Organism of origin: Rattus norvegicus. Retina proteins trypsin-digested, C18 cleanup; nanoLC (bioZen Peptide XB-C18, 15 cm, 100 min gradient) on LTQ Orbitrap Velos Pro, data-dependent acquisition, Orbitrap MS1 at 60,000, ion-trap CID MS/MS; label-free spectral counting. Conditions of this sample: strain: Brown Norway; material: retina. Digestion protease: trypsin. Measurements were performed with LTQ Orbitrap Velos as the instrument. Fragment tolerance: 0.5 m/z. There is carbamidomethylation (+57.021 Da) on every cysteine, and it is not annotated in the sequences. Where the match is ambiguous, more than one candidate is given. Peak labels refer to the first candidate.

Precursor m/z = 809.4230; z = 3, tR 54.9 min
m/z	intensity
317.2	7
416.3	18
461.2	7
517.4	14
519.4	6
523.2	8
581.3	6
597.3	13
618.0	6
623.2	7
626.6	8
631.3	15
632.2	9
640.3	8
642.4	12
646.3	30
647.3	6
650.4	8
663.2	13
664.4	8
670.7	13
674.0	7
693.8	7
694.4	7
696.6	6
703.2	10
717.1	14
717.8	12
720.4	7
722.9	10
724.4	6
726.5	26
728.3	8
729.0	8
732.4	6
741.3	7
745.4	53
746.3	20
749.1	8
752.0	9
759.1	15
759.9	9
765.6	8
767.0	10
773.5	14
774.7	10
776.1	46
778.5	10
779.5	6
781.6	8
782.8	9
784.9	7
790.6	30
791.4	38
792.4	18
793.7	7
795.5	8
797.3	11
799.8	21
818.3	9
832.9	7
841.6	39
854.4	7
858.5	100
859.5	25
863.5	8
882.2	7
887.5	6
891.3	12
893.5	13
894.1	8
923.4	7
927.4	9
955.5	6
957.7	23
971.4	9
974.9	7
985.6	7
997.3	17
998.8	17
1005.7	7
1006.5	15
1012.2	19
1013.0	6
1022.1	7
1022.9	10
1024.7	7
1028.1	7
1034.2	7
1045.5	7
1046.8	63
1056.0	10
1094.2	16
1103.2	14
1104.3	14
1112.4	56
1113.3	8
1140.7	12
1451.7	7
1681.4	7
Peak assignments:
  317.2 y3 +IGK
  416.3 y4 +V
  517.4 y5 +T
  646.3 y6 +E
  745.4 y7 +V
  858.5 y8 +I
  957.7 y9 +V
  998.8 y18++
  631.3 b6
  784.9 b14++
  841.6 b15++ +I
  891.3 b16++ +V
  1056.0 b19++ +ETV
  1112.4 b20++ +I
  1140.7 b21++ +G
  728.3 y7-NH3
  741.3 b7-H2O
  1451.7 b13-H2O
  726.5 b13-H2O++
  776.1 b14-H2O++
  1046.8 b19-H2O++
  1103.2 b20-H2O++
  647.3 y6 isotope
  746.3 y7 isotope
  859.5 y8 isotope
Peptide call: ISTESIQTYEETSVIVETVIGK
Probability correct: 99%
Calculated monoisotopic mass: 2425.2476 Da
Intensity explained: 46%
Backbone bonds with an ion: 11 of 21
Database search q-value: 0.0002
Taxon: Rattus norvegicus
Neutral mass: 2425.247 Da
Residues the ladder does not order: I1-E4, S5-I6, Q7-S13